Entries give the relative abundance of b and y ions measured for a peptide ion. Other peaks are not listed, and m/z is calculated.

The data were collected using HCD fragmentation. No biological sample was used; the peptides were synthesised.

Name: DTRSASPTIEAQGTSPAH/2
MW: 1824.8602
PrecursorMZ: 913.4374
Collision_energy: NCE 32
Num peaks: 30
156.08 100 y1
227.11 11 y2
324.17 72 y3
373.18 4 b3
411.20 18 y4
460.22 2 b4
465.24 1 b9++
512.25 5 y5
529.76 5 b10++
531.25 4 b5
565.28 4 b11++
569.27 14 y6
618.28 11 b6
657.82 5 b13++
697.33 5 y7
768.36 12 y8
805.40 2 y16++
816.38 5 b8
855.92 38 y17++
897.41 9 y9
929.47 14 b9
1058.51 15 b10
1111.54 2 y11
1129.55 8 b11
1208.59 7 y12
1257.61 8 b12
1295.62 3 y13
1314.63 3 b13
1415.68 6 b14
1502.71 6 b15

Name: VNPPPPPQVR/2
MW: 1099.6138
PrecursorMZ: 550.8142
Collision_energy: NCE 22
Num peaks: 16
175.12 1 y1
214.12 5 b2
298.68 1 y5++
311.17 1 b3
347.21 3 y6++
395.73 3 y7++
402.25 1 y3
408.22 1 b4
444.26 100 y8++
499.30 1 y4
501.28 2 y9++
505.28 1 b5
596.35 1 y5
693.40 2 y6
790.46 5 y7
887.51 3 y8

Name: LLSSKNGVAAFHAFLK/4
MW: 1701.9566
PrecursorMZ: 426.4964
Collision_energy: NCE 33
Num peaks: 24
147.11 100 y1
227.18 53 b2
260.20 43 y2
308.18 50 y5++
381.72 40 y6++
401.24 12 b4
407.27 37 y3
417.24 34 y7++
434.92 22 y12+++
452.76 45 y8++
463.93 21 y13+++
478.30 81 y4
492.94 55 y14+++
530.63 11 y15+++
530.80 16 y10++
587.82 18 y11++
615.36 87 y5
651.87 16 y12++
695.39 24 y13++
738.90 12 y14++
762.43 61 y6
833.47 46 y7
904.50 58 y8
1060.59 12 y10

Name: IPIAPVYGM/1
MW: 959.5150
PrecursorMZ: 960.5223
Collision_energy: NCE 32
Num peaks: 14
150.06 8 y1
207.08 5 y2
211.14 36 b2
324.23 20 b3
370.14 50 y3
395.27 52 b4
469.21 5 y4
492.32 13 b5
566.26 100 y5
591.39 21 b6
637.30 30 y6
754.45 8 b7
811.47 3 b8
847.44 11 y8

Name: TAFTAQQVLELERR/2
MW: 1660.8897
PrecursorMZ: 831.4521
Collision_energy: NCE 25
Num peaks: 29
173.09 7 b2
175.12 46 y1
320.16 9 b3
331.22 100 y2
421.21 9 b4
460.26 3 y3
492.25 8 b5
521.80 4 y8++
573.35 47 y4
585.83 6 y9++
620.30 8 b6
621.35 9 y10++
671.88 13 y11++
702.39 6 y5
745.41 20 y12++
748.36 13 b7
780.93 5 y13++
815.47 9 y6
847.43 19 b8
914.54 7 y7
960.51 13 b9
1042.60 9 y8
1089.56 20 b10
1170.66 8 y9
1202.64 8 b11
1241.70 7 y10
1331.68 19 b12
1342.74 4 y11
1487.79 33 b13

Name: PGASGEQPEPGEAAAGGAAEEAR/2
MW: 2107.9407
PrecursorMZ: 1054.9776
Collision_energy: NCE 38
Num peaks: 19
155.08 44 b2
175.12 62 y1
226.12 30 b3
246.16 88 y2
313.15 17 b4
370.17 31 b5
375.20 33 y3
499.21 12 b6
504.24 16 y4
575.28 26 y5
627.27 14 b7
703.34 27 y7
760.36 75 y8
831.40 79 y9
902.43 49 y10
973.47 100 y11
1102.51 14 y12
1256.59 20 y14
1739.78 14 y18

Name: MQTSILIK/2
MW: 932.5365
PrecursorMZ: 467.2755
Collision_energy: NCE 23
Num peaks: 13
147.11 7 y1
260.11 49 b2
260.20 4 y2
361.15 5 b3
373.28 4 y3
401.76 10 y7++
448.19 1 b4
486.36 2 y4
561.27 1 b5
573.40 10 y5
674.44 100 y6
787.44 1 b7
802.50 28 y7

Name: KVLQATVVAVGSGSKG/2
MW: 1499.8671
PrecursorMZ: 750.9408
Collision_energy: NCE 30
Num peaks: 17
204.13 44 y2
228.17 23 b2
341.25 46 b3
435.22 46 y5
492.24 100 y6
540.35 22 b5
591.31 65 y7
662.35 99 y8
761.42 80 y9
839.53 38 b8
860.48 49 y10
910.57 47 b9
961.53 100 y11
1009.64 31 b10
1032.57 93 y12
1160.63 44 y13
1273.71 93 y14

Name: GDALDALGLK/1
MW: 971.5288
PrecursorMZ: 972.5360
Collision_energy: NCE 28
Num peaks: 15
147.11 7 y1
244.09 14 b3
260.20 8 y2
317.22 100 y3
357.18 19 b4
430.30 78 y4
472.20 15 b5
501.34 99 y5
543.24 63 b6
616.37 42 y6
656.33 35 b7
713.35 72 b8
729.45 20 y7
800.49 80 y8
826.43 32 b9

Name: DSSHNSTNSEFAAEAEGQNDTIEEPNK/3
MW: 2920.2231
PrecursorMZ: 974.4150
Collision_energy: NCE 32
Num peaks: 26
147.11 17 y1
244.13 10 y4++
261.16 18 y2
358.21 100 y3
427.16 7 b4
487.25 17 y4
530.20 11 b10++
541.20 8 b5
603.74 11 b11++
616.29 30 y5
628.23 7 b6
639.26 13 b12++
729.28 10 b7
729.38 11 y6
830.43 12 y7
843.32 13 b8
945.45 13 y8
1059.40 28 b10
1187.55 5 y10
1206.47 14 b11
1244.58 26 y11
1348.54 6 b13
1373.62 15 y12
1444.66 9 y13
1477.58 10 b14
1573.70 7 y14

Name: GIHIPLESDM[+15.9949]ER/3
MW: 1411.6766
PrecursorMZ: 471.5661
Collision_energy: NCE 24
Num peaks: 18
171.11 8 b2
175.12 10 y1
259.66 19 b5++
283.62 6 y4++
304.16 8 y2
308.17 24 b3
316.20 11 b6++
327.13 41 y5++
380.72 14 b7++
391.65 6 y6++
421.26 42 b4
451.20 21 y3
518.31 35 b5
566.22 31 y4
631.39 41 b6
653.26 100 y5
760.44 17 b7
782.30 40 y6